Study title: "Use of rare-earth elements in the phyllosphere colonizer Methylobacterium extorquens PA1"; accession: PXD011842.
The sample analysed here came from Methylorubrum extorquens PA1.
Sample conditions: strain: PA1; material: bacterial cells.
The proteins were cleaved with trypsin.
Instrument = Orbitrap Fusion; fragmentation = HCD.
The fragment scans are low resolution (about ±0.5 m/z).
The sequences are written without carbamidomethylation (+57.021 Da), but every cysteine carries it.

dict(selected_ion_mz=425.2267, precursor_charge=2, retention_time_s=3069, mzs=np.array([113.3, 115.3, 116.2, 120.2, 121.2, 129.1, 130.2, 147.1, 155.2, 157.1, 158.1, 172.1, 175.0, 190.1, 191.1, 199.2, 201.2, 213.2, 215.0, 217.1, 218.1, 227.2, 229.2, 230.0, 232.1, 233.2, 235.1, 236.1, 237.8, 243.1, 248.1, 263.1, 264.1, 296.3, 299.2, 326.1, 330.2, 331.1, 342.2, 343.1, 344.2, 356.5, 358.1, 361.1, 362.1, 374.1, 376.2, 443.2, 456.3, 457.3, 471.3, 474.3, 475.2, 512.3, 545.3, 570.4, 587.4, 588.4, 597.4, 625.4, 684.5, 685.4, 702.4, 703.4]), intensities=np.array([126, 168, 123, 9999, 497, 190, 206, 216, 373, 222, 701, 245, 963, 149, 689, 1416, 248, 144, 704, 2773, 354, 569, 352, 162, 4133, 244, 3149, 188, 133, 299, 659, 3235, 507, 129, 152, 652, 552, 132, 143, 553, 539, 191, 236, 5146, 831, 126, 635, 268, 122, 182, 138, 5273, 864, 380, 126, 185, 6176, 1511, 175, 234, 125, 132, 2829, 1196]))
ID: FDLIEGR
Reliability: 99%
Modified residues: none
Precursor error: -0.4 ppm
Bonds covered: 6 of 6
Neutral mass: 848.439 Da
Residues the ladder does not order: none
Marked peaks: {"587.4": "y5", "474.3": "y4", "361.1": "y3", "232.1": "y2", "263.1": "b2", "235.1": "a2", "702.4": "y6", "588.4": "y5 isotope", "703.4": "y6 isotope", "175.0": "y1", "475.2": "y4 isotope", "362.1": "y3 isotope", "215.0": "y2-17", "158.1": "y1-17", "376.2": "b3", "343.1": "y3-18", "358.1": "b3-18", "157.1": "y1-18"}